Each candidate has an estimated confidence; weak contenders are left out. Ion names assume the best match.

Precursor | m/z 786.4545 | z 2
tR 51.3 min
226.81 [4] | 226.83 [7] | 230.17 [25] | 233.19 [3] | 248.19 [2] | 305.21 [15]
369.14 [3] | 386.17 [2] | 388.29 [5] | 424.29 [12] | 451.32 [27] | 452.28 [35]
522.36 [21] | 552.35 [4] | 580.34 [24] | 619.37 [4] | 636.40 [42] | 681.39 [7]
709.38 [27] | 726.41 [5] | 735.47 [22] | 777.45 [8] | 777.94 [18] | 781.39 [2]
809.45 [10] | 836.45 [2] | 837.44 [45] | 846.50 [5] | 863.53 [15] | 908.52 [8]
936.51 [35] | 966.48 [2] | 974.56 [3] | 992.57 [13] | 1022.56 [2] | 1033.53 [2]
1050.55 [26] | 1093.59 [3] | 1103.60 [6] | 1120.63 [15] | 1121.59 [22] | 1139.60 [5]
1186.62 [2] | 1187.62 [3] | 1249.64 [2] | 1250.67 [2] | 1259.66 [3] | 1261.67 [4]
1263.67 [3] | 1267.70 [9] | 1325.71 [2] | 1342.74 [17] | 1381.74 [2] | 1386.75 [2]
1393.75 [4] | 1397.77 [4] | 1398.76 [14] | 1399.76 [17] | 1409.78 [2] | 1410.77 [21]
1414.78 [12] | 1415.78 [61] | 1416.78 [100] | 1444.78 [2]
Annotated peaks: 305.21 [cleaved tag], 386.17 [internal QEQ], 424.29 [a1], 451.32 [y1], 452.28 [b1], 522.36 [y2], 552.35 [a2], 580.34 [b2], 619.37 [y3-NH3], 636.40 [y3], 681.39 [a3], 709.38 [b3], 735.47 [y4], 777.45 [prec-H2O(2+)], 777.94 [prec-NH3(2+)], 809.45 [a4], 837.44 [b4], 846.50 [y5-NH3], 863.53 [y5], 908.52 [a5], 936.51 [b5], 974.56 [y6-H2O], 992.57 [y6], 1022.56 [a6], 1033.53 [b6-NH3], 1050.55 [b6], 1093.59 [a7], 1120.63 [y7], 1121.59 [b7]
Peptide: (tmtpro)-FQEQVNAK(tmtpro), probability 0.99
Theoretical neutral mass: 1570.8964 Da; Intensity explained: 56%; Backbone bonds with an ion: 7 of 7; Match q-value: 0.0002; Stretches of unproven order: none

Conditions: Proteolytic enzyme: trypsin. The mass spectrometer was Orbitrap Fusion Lumos.